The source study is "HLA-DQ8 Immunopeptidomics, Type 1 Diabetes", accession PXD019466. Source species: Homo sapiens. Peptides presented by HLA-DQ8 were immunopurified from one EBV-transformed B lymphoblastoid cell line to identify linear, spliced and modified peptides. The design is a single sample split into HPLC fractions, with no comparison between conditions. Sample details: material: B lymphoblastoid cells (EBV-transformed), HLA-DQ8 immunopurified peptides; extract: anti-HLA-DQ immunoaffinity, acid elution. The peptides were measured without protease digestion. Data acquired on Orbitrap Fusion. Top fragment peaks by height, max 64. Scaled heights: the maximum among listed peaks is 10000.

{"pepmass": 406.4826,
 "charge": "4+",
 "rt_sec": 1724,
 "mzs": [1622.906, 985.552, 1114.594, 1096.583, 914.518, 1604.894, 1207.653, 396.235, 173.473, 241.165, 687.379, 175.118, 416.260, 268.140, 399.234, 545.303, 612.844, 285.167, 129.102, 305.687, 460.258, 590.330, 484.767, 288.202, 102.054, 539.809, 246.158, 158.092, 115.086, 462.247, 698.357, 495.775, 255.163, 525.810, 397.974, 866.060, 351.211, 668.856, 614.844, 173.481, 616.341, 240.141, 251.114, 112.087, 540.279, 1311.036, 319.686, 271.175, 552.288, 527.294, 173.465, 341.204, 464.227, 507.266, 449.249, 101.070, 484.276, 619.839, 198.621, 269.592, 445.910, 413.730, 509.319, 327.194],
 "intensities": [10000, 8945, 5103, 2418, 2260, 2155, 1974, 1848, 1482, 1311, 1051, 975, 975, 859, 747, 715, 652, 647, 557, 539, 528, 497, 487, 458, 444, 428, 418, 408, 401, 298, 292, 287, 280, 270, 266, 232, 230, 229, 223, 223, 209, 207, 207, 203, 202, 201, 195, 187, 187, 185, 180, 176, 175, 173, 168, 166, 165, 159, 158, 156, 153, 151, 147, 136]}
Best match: [-17.0265]-QRKLEAARAAEQLR (prob. 0.99)
Precursor mass error: +0.0 ppm
Intensity explained: 78%
Backbone bonds with an ion: 11 of 13
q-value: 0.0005
Source protein: HLA class I histocompatibility antigen, C alpha chain (HLA-C, P10321)
Location: 168-181
Protein's organism: Homo sapiens
Precursor neutral mass: 1621.901 Da
Residues whose order the peaks leave open: Q1-R2, A7-R8
Peak annotations:
- precursor, 1622.906
- y(9), 985.552
- y(10), 1114.594
- y(10)-H2O, 1096.583
- y(8), 914.518
- b(11), 1207.653
- b(3), 396.235
- y(6), 687.379
- y(1), 175.118
- y(3), 416.260
- b(2), 268.140
- y(3)-NH3, 399.234
- y(4), 545.303
- b(8)-NH3++, 460.258
- y(9)-NH3++, 484.767
- y(2), 288.202
- imm E, 102.054
- b(10)++, 539.809
- b(4)-H2O++, 246.158
- y(1)-NH3, 158.092
- b(9)-NH3++, 495.775
- b(4)++, 255.163
- y(5), 616.341
- b(2)-NH3, 251.114
- imm R-NH3, 112.087
- b(5)++, 319.686
- y(2)-NH3, 271.175
- y(4)-H2O, 527.294
- y(8)-NH3++, 449.249
- imm Q, 101.070
- y(9)-H2O++, 484.276
- b(3)++, 198.621
- b(12)+++, 445.910
- y(7)-NH3++, 413.730
- b(4), 509.319